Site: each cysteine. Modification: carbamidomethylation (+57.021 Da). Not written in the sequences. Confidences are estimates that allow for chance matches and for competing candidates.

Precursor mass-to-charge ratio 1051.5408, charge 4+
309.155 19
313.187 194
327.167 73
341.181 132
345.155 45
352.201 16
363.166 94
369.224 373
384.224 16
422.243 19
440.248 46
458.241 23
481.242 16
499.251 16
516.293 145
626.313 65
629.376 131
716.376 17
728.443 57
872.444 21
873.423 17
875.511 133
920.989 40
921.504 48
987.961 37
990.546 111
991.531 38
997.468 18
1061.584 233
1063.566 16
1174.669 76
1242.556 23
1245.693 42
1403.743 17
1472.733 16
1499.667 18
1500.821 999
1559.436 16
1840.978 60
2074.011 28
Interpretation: FNTIGSISYDHPDPSIFTVLSAPSGVPGTAIADFVIFPPR, probability 0.90
Monoisotopic mass: 4202.1364 Da; Bonds covered: 13 of 39; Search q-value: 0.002; Neutral mass: 4202.134 Da; Order taken from the database: F1-T3, I4-A22, P23-V26, G28-T29, P38-R40
Interpreted peaks: 327.167 -> PGTA internal | 341.181 -> PSGV internal | 345.155 -> b3-H2O | 352.201 -> y3-NH3 | 363.166 -> b3 | 369.224 -> y3 | 440.248 -> PGTAI internal | 458.241 -> b4-H2O | 516.293 -> y4 | 629.376 -> y5 | 728.443 -> y6 | 875.511 -> y7 | 920.989 -> y18^2 | 987.961 -> b18-H2O^2 | 990.546 -> y8 | 991.531 -> y20-NH3^2 | 1061.584 -> y9 | 1174.669 -> y10 | 1245.693 -> y11 | 1403.743 -> y13 | 1500.821 -> y14 | 1840.978 -> y18 | 2074.011 -> b19-H2O

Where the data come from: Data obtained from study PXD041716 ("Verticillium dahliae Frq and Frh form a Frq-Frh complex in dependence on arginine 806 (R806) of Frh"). The sample comes from Verticillium dahliae JR2. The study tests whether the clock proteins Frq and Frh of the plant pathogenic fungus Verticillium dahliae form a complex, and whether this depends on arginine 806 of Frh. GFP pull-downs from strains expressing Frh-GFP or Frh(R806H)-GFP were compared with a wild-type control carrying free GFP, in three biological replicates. Sample conditions: strain: JR2; material: mycelium; medium: simulated xylem medium; time: 2 days; extract: GFP pull-down eluate. For digestion, trypsin was used. Instrument of acquisition: Q Exactive HF. The peak lists were processed by MaxQuant, which moves fragments of known charge to their 1+ m/z.